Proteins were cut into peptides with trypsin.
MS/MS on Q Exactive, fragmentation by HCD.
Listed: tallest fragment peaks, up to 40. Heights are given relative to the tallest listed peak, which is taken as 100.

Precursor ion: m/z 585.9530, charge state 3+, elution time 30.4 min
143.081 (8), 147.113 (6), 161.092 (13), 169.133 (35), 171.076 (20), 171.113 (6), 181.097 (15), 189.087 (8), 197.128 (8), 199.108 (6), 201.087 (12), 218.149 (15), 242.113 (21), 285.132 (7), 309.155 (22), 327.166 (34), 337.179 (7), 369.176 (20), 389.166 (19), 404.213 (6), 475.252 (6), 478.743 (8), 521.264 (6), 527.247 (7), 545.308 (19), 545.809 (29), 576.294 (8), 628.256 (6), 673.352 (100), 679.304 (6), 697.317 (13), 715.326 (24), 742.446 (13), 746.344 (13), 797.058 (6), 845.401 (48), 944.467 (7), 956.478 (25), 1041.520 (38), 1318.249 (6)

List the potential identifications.
STAEPTQPVGDPTAGEAK - near certain

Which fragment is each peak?
147.113 y1 | 161.092 a2 | 169.133 int PV-CO | 171.076 b2-H2O | 171.113 int PT-CO | 181.097 int PT-H2O | 189.087 b2 | 197.128 int PV | 199.108 int PT | 201.087 int AE | 218.149 y2 | 242.113 b3-H2O | 309.155 int PTQ-H2O | 327.166 int PTQ | 337.179 y7(2+) | 369.176 int PVGD | 389.166 b4 | 404.213 y4 | 475.252 y5 | 521.264 y11(2+) | 527.247 int PTAGEA | 576.294 y6 | 673.352 y7 | 697.317 b7-H2O | 715.326 b7 | 845.401 y9 | 944.467 y10 | 1041.520 y11

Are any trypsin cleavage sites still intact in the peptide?
None.

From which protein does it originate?
Cytochrome c4 (THSYN_17090, A0A2K8UAQ7), residues 25 to 42.

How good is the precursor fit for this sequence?
Referenced to the computed m/z of 585.9514, the error is +2.8 ppm.